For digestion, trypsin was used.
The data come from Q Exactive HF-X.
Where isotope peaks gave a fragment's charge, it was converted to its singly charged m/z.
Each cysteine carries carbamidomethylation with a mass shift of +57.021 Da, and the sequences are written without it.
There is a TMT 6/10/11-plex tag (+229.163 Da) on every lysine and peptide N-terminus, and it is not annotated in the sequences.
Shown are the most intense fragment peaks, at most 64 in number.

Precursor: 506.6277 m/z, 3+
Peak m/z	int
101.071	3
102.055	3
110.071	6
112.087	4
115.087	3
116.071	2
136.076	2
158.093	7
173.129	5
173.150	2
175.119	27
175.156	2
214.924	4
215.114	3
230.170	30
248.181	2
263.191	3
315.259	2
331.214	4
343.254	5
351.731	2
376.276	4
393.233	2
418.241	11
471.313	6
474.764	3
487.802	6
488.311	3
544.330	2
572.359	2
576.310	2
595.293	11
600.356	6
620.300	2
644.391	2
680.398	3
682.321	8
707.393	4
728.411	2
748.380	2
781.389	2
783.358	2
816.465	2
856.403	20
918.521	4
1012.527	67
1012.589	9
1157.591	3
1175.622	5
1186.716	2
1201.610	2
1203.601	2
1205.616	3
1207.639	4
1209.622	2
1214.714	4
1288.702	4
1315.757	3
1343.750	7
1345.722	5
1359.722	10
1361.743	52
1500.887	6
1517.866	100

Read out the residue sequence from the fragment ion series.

From precursor m/z 506.6277 and charge 3+, the neutral mass comes to 1516.861 Da.

Start at 19.018 (water plus a proton) and follow the y series from the C-terminus:
y1 175.119: +156.101 = R
y? 918.521: +743.402 = a gap of unknown composition
y? 1175.622: +257.101 = a mass that would fit A + W, or C(+57.02) + P, or E + Q
The gap from the last y ion to the whole peptide (MH+) is 342.25, which corresponds to L/I with the terminal +229.16

b series from the N-terminal end, starting value H+ (1.007):
b1 343.254: +342.247 = L/I with the terminal +229.16
b2 471.313: +128.059 = Q
b3 600.356: +129.043 = E
b4 728.411: +128.055 = Q
b6 1214.714: +486.303 = a mass that would fit E + K(+229.16)
b7 1343.750: +129.036 = E
From the final b ion to the full peptide (MH+, water subtracted): 156.11 = R

Partial sequence: LQEQ<gap 486.303>ER. Mass does not tell L from I, so L stands for either.

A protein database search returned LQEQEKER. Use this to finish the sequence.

- EK(+229.16): calculated 486.300, observed 486.303
Calculated mass 1516.862 Da; observed 1516.861 Da.

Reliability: 99%
What each peak is: 1517.866 (parent), 230.170 (cleaved tag), 175.119 (y1), 1343.750 (b7), 158.093 (y1-NH3), 471.313 (b2), 600.356 (b3), 343.254 (b1), 1175.622 (y7), 112.087 (immonium R-NH3), 918.521 (y5), 331.214 (y3^2), 1214.714 (b6), 102.055 (immonium E), 1315.757 (a7), 101.071 (immonium Q), 1186.716 (a6), 728.411 (b4), 315.259 (a1), 644.391 (y3-NH3), 572.359 (a3)